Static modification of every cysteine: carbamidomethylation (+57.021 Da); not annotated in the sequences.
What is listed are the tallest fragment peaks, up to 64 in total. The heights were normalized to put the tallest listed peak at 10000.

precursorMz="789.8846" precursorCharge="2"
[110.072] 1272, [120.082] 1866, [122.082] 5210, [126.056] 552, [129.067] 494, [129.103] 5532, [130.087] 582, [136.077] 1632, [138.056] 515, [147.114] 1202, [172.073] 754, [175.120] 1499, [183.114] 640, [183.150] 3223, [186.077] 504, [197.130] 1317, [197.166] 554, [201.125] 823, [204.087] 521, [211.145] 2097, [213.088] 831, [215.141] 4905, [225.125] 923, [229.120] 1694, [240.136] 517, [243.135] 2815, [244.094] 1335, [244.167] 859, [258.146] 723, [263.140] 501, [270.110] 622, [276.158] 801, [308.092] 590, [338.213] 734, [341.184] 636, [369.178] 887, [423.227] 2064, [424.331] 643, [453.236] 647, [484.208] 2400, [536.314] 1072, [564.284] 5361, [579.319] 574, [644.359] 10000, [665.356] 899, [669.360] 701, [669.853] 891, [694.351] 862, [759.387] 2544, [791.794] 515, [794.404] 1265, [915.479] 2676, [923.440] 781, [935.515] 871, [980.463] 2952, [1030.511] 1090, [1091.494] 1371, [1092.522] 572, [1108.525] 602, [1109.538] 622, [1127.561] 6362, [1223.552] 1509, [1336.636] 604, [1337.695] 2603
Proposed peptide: ELLDQGEEELFEK [99%]
PTMs: none
Theoretical neutral mass: 1577.7461 Da
Mass error: +5.4 ppm
Share of listed intensity explained: 33%
Bond coverage: 11 of 12
Order taken from the database: E1-L2
Peak assignments: 129.103 is y1-H2O, 215.141 is a2, 980.463 is y8, 243.135 is b2, 423.227 is y3, 120.082 is imm F, 1223.552 is y10, 1091.494 is y9-NH3, 794.404 is y6, 147.114 is y1, 536.314 is y4, 225.125 is b2-H2O, 665.356 is y5, 276.158 is y2, 923.440 is y7, 338.213 is b3-H2O, 258.146 is y2-H2O, 453.236 is b4-H2O, 1109.538 is y9 M+1, 1336.636 is y11, 1108.525 is y9, 130.087 is y1-NH3
Likely also present: KIPLPDGVDPLCVR, charge 2, m/z 789.94; its peaks: 175.120 is y1, 644.359 is y5, 759.387 is y6, 915.479 is y8, 1030.511 is y9, 1127.561 is y10, 1337.695 is y12

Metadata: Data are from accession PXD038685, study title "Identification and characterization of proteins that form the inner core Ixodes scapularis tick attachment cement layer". Organisms in this study: Ixodes scapularis and Oryctolagus cuniculus. Sample conditions: extract: urea protein extract, trypsin digest. Peptides were generated by digestion with trypsin. Acquisition instrument: Q Exactive HF.